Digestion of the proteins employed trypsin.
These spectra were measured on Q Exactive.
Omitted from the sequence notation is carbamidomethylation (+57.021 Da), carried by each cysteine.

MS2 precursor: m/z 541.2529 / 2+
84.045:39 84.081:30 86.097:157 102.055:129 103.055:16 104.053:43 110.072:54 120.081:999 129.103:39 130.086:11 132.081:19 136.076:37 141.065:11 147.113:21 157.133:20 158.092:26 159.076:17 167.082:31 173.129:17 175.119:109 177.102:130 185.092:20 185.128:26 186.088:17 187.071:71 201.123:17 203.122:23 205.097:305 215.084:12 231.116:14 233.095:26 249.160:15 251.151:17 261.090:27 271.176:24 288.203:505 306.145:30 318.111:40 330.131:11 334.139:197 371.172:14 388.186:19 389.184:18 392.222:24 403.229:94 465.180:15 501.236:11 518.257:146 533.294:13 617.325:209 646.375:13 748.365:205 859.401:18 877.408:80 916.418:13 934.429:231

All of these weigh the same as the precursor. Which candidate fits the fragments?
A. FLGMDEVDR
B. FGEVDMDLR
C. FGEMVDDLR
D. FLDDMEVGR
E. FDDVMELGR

C
b and y ions that find a matching peak: 3 for A, 8 for B, 11 for C, 2 for D and 2 for E.

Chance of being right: 0.99
Matched peaks: 175.119 y1 +R | 288.203 y2 +L | 403.229 y3 +D | 518.257 y4 +D | 617.325 y5 +V | 748.365 y6 +M | 877.408 y7 +E | 934.429 y8 +G | 205.097 b2 +FG | 334.139 b3 +E | 465.180 b4 +M | 158.092 y1-NH3 | 271.176 y2-NH3 | 859.401 y7-H2O | 916.418 y8-H2O | 177.102 a2 | 306.145 a3 | 159.076 internal GE-CO | 187.071 internal GE | 203.122 internal MV-CO | 231.116 internal MV | 233.095 internal EM-CO | 261.090 internal EM | 318.111 internal GEM | 330.131 internal VDD | 84.045 Imm-E-H2O | 86.097 Imm-L/I | 102.055 Imm-E | 104.053 Imm-M | 120.081 Imm-F